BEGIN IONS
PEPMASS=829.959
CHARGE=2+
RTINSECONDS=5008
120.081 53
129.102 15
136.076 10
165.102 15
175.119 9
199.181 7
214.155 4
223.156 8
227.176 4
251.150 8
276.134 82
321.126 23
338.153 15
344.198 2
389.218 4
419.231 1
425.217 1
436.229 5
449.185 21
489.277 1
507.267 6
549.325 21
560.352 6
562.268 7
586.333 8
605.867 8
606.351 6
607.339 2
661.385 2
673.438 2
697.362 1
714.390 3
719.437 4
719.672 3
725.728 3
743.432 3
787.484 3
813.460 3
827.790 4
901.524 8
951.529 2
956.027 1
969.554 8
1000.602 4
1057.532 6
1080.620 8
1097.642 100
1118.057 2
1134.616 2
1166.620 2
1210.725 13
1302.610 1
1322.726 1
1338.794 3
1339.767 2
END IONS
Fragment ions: y5 560.352, y6 673.438, y7 787.484, y8 901.524, y9 1000.602, y10 1097.642, y10^2+ 549.325, y11 1210.725, y11^2+ 605.867, y12 1338.794, y13^2+ 743.432, b2 321.126, b3 449.185, b4 562.268, y1-H2O 129.102, y10-NH3 1080.620, y12-NH3^2+ 661.385, int FQ 276.134, int FQL 389.218, int PVNN 425.217, F immonium 120.081
Best match: (+42.01)-MFQLPVNNLGSLRK (confident)
PTMs: acetylation on the N-terminus | Matched intensity: 71% | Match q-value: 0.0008 | Organism: Mus musculus

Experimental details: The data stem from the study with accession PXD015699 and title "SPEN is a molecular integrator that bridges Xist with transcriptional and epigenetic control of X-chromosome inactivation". Species sampled: Mus musculus. Experimental condition: material: nuclear extract; extract: GFP-trap immunoprecipitate. The peptides result from digestion with trypsin. Acquisition: HCD on Q Exactive HF-X.